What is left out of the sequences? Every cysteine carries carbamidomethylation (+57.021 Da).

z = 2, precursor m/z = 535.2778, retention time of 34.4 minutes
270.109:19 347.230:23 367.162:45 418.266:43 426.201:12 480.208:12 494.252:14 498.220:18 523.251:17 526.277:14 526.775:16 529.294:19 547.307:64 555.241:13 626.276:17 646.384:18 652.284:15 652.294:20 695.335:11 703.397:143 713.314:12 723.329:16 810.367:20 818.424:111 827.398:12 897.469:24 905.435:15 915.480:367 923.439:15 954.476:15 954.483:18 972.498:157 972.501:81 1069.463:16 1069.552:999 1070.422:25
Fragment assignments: int GPD at 270.109 | y(3) at 347.230 | b(4) at 367.162 | y(4) at 418.266 | int PDGVE at 498.220 | b(6) at 523.251 | prec-18^2 at 526.277 | prec-18^2+i at 526.775 | y(5)-18 at 529.294 | y(5) at 547.307 | y(6) at 646.384 | b(7) at 652.294 | a(8) at 695.335 | y(7) at 703.397 | b(8) at 723.329 | b(9) at 810.367 | y(8) at 818.424 | y(9)-18 at 897.469 | b(10)-18 at 905.435 | y(9) at 915.480 | b(10) at 923.439 | y(10)-18 at 954.483 | y(10) at 972.501 | prec at 1069.552
Top hit: PGPDGVEASLK (firm)
Modified residues: none
Formula: C46H76N12O17
Monoisotopic mass: 1068.5451 Da
Error: -3.8 ppm
Intensity explained: 87%
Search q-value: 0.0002
Species: Caulobacter vibrioides
Precursor neutral mass: 1068.541 Da
Specificity: one end was not made by the enzyme
Order not shown by the fragments: none

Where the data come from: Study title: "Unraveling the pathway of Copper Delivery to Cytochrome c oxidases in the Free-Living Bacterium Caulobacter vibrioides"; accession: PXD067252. Sample source (organism): Caulobacter vibrioides NA1000. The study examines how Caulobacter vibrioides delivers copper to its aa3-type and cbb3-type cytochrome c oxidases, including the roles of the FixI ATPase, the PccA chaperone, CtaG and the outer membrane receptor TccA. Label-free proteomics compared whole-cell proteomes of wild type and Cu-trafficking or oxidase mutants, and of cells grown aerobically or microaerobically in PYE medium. Sample conditions: strain: NA1000; material: whole cells. Proteolytic enzyme: trypsin. The mass spectrometer used for acquisition was timsTOF Pro.